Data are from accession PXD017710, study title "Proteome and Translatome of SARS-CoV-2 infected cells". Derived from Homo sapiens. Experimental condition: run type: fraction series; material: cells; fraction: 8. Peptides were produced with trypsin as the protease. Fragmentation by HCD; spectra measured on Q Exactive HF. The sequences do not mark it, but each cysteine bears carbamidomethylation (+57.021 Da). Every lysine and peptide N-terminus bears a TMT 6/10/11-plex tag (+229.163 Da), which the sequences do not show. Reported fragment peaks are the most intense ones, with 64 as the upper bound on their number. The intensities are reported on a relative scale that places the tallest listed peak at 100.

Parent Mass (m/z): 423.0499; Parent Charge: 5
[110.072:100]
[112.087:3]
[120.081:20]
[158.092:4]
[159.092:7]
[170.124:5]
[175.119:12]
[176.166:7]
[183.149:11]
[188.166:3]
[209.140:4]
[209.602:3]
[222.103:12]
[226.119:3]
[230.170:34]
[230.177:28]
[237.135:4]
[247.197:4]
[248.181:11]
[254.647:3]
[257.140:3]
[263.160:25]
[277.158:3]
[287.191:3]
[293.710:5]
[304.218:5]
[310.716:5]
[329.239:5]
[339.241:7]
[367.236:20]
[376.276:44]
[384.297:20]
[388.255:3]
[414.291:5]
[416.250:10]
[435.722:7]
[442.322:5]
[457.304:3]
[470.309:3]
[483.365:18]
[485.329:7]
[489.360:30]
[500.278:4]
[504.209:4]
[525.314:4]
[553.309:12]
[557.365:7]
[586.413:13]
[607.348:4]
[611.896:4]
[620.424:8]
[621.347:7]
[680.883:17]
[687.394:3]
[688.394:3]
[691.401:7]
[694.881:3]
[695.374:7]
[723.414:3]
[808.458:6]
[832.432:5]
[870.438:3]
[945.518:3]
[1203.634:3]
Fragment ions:
  110.072 imm. H
  112.087 imm. R-NH3
  120.081 imm. F
  159.092 imm. W
  226.119 internal PQ
  230.170 cleaved tag
  277.158 b2²⁺
  293.710 y3²⁺
  376.276 y1
  388.255 a1
  416.250 b1
  489.360 y2
  500.278 b6-NH3²⁺
  525.314 a2
  553.309 b2
  586.413 y3
  621.347 b8²⁺
  694.881 b9²⁺
  723.414 b4
Possible identities:
* WHLGHRPQFHPLK 99%
Error: +1.2 ppm | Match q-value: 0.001 | Neutral mass: 2110.213 Da | Order taken from the database: L3-G4, H5-Q8